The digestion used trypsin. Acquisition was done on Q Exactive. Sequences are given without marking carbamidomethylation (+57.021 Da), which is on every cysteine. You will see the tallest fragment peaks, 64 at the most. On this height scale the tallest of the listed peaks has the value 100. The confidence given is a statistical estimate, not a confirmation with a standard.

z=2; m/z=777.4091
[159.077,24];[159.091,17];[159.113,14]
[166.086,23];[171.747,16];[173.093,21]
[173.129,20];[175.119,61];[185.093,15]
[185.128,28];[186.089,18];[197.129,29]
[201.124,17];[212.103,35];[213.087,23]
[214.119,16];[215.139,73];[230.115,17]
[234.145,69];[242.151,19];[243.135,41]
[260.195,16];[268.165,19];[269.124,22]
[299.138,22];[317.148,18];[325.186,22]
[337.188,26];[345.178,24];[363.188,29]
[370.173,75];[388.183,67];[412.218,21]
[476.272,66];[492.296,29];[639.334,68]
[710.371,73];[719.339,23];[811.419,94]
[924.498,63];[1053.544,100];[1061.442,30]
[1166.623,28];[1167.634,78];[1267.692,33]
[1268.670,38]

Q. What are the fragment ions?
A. {"b2": 159.077, "int TA": 173.093, "int TL-H2O": 197.129, "int QT-H2O": 212.103, "int TL": 215.139, "int QT": 230.115, "y2": 234.145, "int LE": 243.135, "b3-H2O": 269.124, "int SQT": 317.148, "y3-H2O": 345.178, "y3": 363.188, "b4-H2O": 370.173, "b4": 388.183, "y4": 476.272, "y5": 639.334, "y6": 710.371, "y7": 811.419, "y8": 924.498, "y9": 1053.544, "y10": 1166.623, "y11": 1267.692}

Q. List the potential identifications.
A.
1. ASQTLELTAYLESK	0.99

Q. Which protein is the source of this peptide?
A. ATP synthase subunit alpha (atpA, B8C6C6, Thalassiosira pseudonana), residues 35 to 48.

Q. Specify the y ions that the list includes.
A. y2, y3, y4, y5, y6, y7, y8, y9, y10 and y11.

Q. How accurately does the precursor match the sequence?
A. The theoretical value, m/z 777.4065, yields a relative error of +3.3 ppm.